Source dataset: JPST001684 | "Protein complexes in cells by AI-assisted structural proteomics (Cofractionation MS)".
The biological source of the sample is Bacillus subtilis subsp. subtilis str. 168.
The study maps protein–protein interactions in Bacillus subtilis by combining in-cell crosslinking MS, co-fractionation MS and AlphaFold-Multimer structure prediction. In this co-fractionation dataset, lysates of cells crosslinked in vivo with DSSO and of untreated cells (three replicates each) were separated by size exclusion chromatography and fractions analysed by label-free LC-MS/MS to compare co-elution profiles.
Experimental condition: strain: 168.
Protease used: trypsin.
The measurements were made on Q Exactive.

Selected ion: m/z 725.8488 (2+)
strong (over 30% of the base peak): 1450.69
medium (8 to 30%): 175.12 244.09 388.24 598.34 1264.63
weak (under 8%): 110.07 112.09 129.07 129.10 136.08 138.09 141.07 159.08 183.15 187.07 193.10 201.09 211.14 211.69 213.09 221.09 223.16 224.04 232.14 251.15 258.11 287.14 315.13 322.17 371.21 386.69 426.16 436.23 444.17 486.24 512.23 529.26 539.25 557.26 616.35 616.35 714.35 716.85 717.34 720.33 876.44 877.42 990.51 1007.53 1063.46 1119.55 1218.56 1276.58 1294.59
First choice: GEGAELYDLDGRR
Confidence in the match: near certain, 99%
Modifications: none | Molecular formula: C60H95N19O23 | Calculated mass: 1449.6848 Da | Mass error: -1.2 ppm | Backbone bonds with an ion: 8 of 12 | Protein: Probable 4-aminobutyrate aminotransferase (gabT, P94427) | Location: 36-48 | Protein's organism: Bacillus subtilis | Neutral mass: 1449.683 Da | Order taken from the database: G1-E2, Y7-D8, L9-D10, G11-R12
Interpreted peaks: imm(R-NH3) at 112.09, int(GA) at 129.07, imm(Y) at 136.08, a2 at 159.08, y1 at 175.12, b2 at 187.07, int(AE) at 201.09, b3 at 244.09, int(EGA) at 258.11, a4 at 287.14, b4 at 315.13, y3-NH3 at 371.21, y3 at 388.24, b5-H2O at 426.16, b5 at 444.17, y4-NH3 at 486.24, a6 at 529.26, b6-H2O at 539.25, b6 at 557.26, y5-H2O at 598.34, y5 at 616.35, y6-NH3 at 714.35, precursor-H2O++ at 716.85, precursor-NH3++ at 717.34, y7-H2O at 876.44, y7-NH3 at 877.42, y8-NH3 at 990.51, y8 at 1007.53, b10 at 1063.46, y9-NH3 at 1119.55, y11 at 1264.63, b12 at 1276.58, precursor at 1450.69